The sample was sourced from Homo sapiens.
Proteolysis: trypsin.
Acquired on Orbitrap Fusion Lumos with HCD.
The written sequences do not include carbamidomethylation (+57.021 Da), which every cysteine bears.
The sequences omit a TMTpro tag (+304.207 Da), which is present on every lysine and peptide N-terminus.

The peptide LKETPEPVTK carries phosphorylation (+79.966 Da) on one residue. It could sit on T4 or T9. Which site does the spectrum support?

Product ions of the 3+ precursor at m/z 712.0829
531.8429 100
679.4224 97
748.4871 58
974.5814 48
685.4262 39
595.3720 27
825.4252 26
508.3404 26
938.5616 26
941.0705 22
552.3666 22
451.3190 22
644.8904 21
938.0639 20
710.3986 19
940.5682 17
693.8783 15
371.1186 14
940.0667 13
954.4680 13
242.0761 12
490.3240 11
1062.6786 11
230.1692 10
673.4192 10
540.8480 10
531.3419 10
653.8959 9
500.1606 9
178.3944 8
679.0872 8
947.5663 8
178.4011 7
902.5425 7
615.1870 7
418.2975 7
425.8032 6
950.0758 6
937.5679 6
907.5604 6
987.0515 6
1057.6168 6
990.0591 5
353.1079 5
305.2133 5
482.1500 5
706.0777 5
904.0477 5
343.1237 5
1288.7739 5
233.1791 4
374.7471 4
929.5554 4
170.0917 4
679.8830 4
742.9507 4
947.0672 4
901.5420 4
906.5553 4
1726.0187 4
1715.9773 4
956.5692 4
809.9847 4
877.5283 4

The site turns out to be T4: LKET[Phospho]PEPVTK. The ions y2 at 552.3666, y4 at 748.4871 and y6 at 974.5814 fit T4 and not T9.

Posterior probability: 0.99
Matched peaks:
m/z 531.84: b4-H3PO4^2+
m/z 679.42: precursor-H3PO4^3+
m/z 748.49: y4
m/z 974.58: y6
m/z 552.37: y2
m/z 451.32: y1
m/z 644.89: b6-H3PO4^2+
m/z 693.88: b6^2+
m/z 490.32: b3^2+
m/z 1062.68: b4-H3PO4
m/z 418.30: b1
m/z 425.80: b2^2+
m/z 1057.62: y7-H3PO4
m/z 305.21: cleaved tag
m/z 706.08: precursor-H2O^3+
m/z 1288.77: b6-H3PO4
m/z 374.75: y4^2+
m/z 742.95: b8-H3PO4^2+
m/z 956.57: y6-H2O
m/z 809.98: y9-H3PO4^2+
m/z 877.53: y5